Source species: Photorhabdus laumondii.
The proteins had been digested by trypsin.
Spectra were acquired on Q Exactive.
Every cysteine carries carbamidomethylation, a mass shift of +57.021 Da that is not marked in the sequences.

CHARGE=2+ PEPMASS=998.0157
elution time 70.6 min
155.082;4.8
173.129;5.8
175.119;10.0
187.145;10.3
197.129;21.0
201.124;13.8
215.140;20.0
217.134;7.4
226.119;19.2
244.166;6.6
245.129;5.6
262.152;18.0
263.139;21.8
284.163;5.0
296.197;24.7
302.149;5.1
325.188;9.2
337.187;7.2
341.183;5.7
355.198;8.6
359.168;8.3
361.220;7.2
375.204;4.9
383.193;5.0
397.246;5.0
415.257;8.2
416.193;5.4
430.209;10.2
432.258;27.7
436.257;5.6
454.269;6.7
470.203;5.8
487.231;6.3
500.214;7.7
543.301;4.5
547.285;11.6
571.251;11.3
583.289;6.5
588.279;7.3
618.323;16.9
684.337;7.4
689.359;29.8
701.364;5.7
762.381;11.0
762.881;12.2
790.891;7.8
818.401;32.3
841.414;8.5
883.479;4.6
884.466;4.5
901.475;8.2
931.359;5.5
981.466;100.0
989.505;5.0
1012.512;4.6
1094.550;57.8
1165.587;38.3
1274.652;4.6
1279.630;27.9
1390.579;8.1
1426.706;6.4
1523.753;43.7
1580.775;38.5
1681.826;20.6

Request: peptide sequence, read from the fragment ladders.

Precursor m/z 998.0157, charge 2+, neutral mass 1994.017 Da.

y series, C-terminal end first, starting from the mass of water plus a proton (19.018):
y1 175.119: +156.101 = R
y2 262.152: +87.033 = S
y3 361.220: +99.068 = V
y4 432.258: +71.038 = A
y5 547.285: +115.027 = D
y6 618.323: +71.038 = A
y7 689.359: +71.036 = A
y8 818.401: +129.042 = E
y9 981.466: +163.065 = Y
y10 1094.550: +113.084 = L/I
y11 1165.587: +71.037 = A
y12 1279.630: +114.043 = N
y13 1426.706: +147.076 = F
y14 1523.753: +97.047 = P
y15 1580.775: +57.022 = G
y16 1681.826: +101.051 = T
From the last y ion to the whole peptide (MH+): 313.20 = residues not identified by this step

Beginning at a proton (1.007), read the b ions from the N-terminus:
b2 215.140: +214.133 = tentatively L/I + T, order unknown
b4 415.257: +200.117 = tentatively L/I + S, or T + V, order unknown
b(n) 901.475: +486.218 = residues not identified by this step

b 215.140 plus y 1681.826 differs from the neutral mass plus two protons by 99.07 = V

These singly charged ions give only part of the sequence: [214.133]VTGPFNALYEAADAVSR. L is written for L/I.

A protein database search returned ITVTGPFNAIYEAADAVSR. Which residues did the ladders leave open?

Gap 214.133 -> IT (214.132)
Calculated mass 1994.011 Da; observed 1994.017 Da.

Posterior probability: 0.99
Peak annotations: y1 at 175.119, y2 at 262.152, y3 at 361.220, y4 at 432.258, y5 at 547.285, y6 at 618.323, y7 at 689.359, y8 at 818.401, y9 at 981.466, y10 at 1094.550, y11 at 1165.587, y12 at 1279.630, y13 at 1426.706, y14 at 1523.753, y14++ at 762.381, y15 at 1580.775, y15++ at 790.891, y16 at 1681.826, y16++ at 841.414, b2 at 215.140, b4 at 415.257, b9 at 901.475, b2-H2O at 197.129, b3-H2O at 296.197, b4-H2O at 397.246, b5-H2O at 454.269, a2 at 187.145, precursor-NH3++ at 989.505, internal-GP at 155.082, internal-TV-CO at 173.129, internal-TV at 201.124, internal-PF-CO at 217.134, internal-PF at 245.129, internal-GPF at 302.149, internal-VTGP at 355.198, internal-PFN at 359.168, internal-GPFN at 416.193, internal-PFNA at 430.209, internal-PFNAI at 543.301, y14++ 13C at 762.881